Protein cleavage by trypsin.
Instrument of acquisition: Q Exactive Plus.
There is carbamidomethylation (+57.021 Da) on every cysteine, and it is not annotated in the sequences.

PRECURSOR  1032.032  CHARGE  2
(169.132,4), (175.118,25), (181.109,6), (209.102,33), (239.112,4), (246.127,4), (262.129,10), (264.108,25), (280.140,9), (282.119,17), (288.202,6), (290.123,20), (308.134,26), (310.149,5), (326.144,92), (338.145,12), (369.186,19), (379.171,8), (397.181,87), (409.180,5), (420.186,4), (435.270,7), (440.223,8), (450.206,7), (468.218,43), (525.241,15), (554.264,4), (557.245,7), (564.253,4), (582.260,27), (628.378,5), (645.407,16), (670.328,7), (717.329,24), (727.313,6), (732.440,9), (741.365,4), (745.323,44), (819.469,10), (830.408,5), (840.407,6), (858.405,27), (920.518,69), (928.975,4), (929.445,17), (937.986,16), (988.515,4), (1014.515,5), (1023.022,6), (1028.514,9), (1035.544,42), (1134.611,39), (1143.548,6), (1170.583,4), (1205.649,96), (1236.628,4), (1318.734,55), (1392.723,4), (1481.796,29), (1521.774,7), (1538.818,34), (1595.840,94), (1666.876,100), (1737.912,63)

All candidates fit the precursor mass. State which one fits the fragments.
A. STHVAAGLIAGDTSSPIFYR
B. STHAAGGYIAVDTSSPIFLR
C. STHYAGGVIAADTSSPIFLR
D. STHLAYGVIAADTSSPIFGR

Chosen: B (STHAAGGYIAVDTSSPIFLR). b and y ions with a match: 5 for A, 28 for B, 14 for C and 5 for D.

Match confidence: near certain, 99%
Labelled peaks: 175.118 y1; 181.109 HA-CO internal; 209.102 HA internal; 239.112 TH internal; 280.140 HAA internal; 288.202 y2; 308.134 b3-H2O; 310.149 THA internal; 326.144 b3; 369.186 a4; 379.171 b4-H2O; 397.181 b4; 435.270 y3; 440.223 a5; 450.206 b5-H2O; 468.218 b5; 525.241 b6; 554.264 a7; 564.253 b7-H2O; 582.260 b7; 628.378 y5-NH3; 645.407 y5; 717.329 a8; 727.313 b8-H2O; 732.440 y6; 745.323 b8; 819.469 y7; 830.408 a9; 858.405 b9; 920.518 y8; 928.975 y18-H2O²⁺; 929.445 b10; 937.986 y18²⁺; 988.515 y19²⁺; 1023.022 precursor-H2O²⁺; 1028.514 b11; 1035.544 y9; 1134.611 y10; 1143.548 b12; 1205.649 y11; 1318.734 y12; 1481.796 y13; 1538.818 y14; 1595.840 y15; 1666.876 y16; 1737.912 y17